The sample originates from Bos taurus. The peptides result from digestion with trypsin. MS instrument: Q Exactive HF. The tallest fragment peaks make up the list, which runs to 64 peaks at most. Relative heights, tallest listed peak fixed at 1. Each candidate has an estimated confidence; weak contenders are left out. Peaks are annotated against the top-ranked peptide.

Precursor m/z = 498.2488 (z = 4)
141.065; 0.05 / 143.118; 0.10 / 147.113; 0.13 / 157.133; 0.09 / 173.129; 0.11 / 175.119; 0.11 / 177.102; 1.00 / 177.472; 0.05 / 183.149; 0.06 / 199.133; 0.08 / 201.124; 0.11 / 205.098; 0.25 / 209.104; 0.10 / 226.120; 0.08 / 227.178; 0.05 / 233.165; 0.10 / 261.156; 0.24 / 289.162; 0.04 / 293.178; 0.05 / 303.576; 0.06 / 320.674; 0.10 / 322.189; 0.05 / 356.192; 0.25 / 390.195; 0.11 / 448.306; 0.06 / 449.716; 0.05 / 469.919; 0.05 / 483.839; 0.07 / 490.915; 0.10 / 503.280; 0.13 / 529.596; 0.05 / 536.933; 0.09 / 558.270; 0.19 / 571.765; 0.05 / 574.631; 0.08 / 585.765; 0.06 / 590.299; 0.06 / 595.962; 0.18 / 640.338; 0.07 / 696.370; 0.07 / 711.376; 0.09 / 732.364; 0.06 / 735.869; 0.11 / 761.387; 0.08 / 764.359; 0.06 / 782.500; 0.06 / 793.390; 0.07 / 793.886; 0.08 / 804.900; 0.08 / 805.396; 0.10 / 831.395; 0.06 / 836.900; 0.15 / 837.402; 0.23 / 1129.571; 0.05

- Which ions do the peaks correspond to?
  147.113 y1, 261.156 y2, 390.195 y3, 503.280 y4, 640.338 y5, 320.674 y5++, 711.376 y6, 356.192 y6++, 735.869 y12++, 490.915 y12+++, 793.390 y13++, 836.900 y14++, 558.270 y14+++, 595.962 y15+++, 205.098 b2, 761.387 y13-CH4SO++, 804.900 y14-CH4SO++, 177.102 a2, 173.129 int LS-CO, 201.124 int LS, 209.104 int AH, 793.886 y13++ isotope, 805.396 y14-CH4SO++ isotope, 837.402 y14++ isotope

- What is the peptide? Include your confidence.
  GFLSDLRDM(+15.99)LDAHLENK
Estimated confidence: 99%
Competing matches: none close

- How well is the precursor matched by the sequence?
  Compared with the calculated m/z (498.2479), the error amounts to +1.8 ppm.